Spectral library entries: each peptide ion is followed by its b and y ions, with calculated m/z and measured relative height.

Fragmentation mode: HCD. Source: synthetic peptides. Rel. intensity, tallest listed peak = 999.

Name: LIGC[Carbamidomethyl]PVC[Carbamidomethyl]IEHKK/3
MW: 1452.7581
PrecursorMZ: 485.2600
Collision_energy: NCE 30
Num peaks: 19
147.11 71 y1
227.18 157 b2
275.21 72 y2
284.20 16 b3
407.72 30 y6++
412.27 108 y3
444.23 33 b4
457.25 25 y7++
505.78 999 y8++
541.31 69 y4
585.79 106 y9++
614.30 450 y10++
640.35 21 b6
654.39 80 y5
670.84 117 y11++
814.42 316 y6
913.49 70 y7
1010.55 635 y8
1227.60 4 y10

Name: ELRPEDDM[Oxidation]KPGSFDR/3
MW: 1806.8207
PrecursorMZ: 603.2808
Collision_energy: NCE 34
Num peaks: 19
175.12 145 y1
243.13 7 b2
339.66 202 y6++
399.24 61 b3
403.71 26 y7++
437.21 18 y3
477.23 39 y8++
524.25 38 y4
534.74 19 y9++
581.27 166 y5
625.33 24 b5
678.32 999 y6
705.30 20 y12++
740.36 88 b6
806.42 35 y7
817.36 7 b14++
855.38 372 b7
1002.42 86 b8
1130.51 18 b9

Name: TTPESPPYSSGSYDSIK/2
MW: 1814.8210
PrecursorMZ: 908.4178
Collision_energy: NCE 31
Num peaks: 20
147.11 59 y1
203.10 49 b2
260.20 26 y2
347.23 69 y3
462.26 30 y4
602.28 105 y11++
625.32 22 y5
650.81 999 y12++
694.32 88 y13++
712.35 20 y6
769.37 66 y7
807.37 182 y15++
856.40 122 y8
943.44 177 y9
1106.50 97 y10
1203.55 432 y11
1300.61 700 y12
1387.64 207 y13
1516.68 38 y14
1613.73 74 y15

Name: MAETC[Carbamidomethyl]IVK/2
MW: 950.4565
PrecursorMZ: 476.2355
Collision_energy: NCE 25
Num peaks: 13
147.11 80 y1
203.08 428 b2
246.18 51 y2
332.13 58 b3
359.27 8 y3
410.72 27 y7++
433.18 8 b4
519.30 50 y4
620.34 215 y5
706.29 18 b6
749.39 908 y6
805.36 8 b7
820.42 999 y7

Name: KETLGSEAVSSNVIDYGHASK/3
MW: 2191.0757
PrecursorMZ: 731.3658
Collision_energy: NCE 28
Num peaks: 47
147.11 68 y1
234.14 101 y2
258.14 48 b2
305.18 93 y3
331.67 91 y6++
359.19 58 b3
373.19 41 b7++
389.18 35 y7++
408.71 121 b8++
442.24 69 y4
445.72 245 y8++
458.24 86 b9++
472.28 74 b4
495.26 62 y9++
499.26 186 y5
501.76 136 b10++
529.30 36 b5
545.27 18 b11++
552.28 59 y10++
595.79 105 y11++
602.30 182 b12++
639.31 105 y12++
651.83 312 b13++
662.33 288 y6
724.36 29 y14++
745.37 164 b7
777.35 683 y7
816.41 406 b8
832.40 30 y16++
847.42 27 b16++
860.91 70 y17++
890.44 999 y8
915.48 380 b9
917.45 49 y18++
944.46 61 b18++
967.98 130 y19++
979.98 38 b19++
989.51 172 y9
1002.51 126 b10
1023.49 47 b20++
1032.50 63 y20++
1089.54 80 b11
1103.55 127 y10
1190.58 88 y11
1203.59 314 b12
1277.61 166 y12
1302.65 143 b13

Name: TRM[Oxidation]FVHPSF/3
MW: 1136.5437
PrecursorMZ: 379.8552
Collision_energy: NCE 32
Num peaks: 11
166.09 999 y1
203.10 120 b3++
253.12 143 y2
258.16 276 b2
350.17 249 y3
394.70 442 b6++
405.19 159 b3
486.74 130 b8++
552.26 303 b4
651.33 692 b5
788.39 573 b6

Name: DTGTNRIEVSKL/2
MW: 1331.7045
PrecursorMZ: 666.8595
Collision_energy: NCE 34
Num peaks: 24
132.10 45 y1
217.08 142 b2
260.20 460 y2
274.10 14 b3
323.15 23 b6++
347.23 261 y3
375.15 23 b4
379.69 13 b7++
444.21 55 b8++
446.30 73 y4
493.75 13 b9++
558.82 54 y10++
575.34 38 y5
601.31 54 b11++
609.35 133 y11++
645.30 160 b6
758.38 107 b7
844.53 19 y7
887.42 999 b8
986.49 613 b9
1059.62 37 y9
1073.52 509 b10
1116.64 113 y10
1201.62 48 b11

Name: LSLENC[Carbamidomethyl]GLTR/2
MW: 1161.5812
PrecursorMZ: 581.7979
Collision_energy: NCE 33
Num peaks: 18
175.12 118 y1
201.12 389 b2
276.17 152 y2
303.66 17 y5++
314.21 24 b3
360.68 28 y6++
389.25 54 y3
425.20 15 y7++
443.25 27 b4
446.27 302 y4
481.74 80 y8++
525.26 23 y9++
557.29 13 b5
606.30 299 y5
720.35 999 y6
849.39 947 y7
962.47 558 y8
1049.50 541 y9

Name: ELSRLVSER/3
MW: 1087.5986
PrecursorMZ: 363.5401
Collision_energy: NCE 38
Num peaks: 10
175.12 901 y1
243.13 17 b2
304.16 118 y2
380.23 50 y6++
391.19 999 y3
423.74 362 y7++
480.29 60 y8++
486.27 23 b4
490.26 243 y4
603.35 226 y5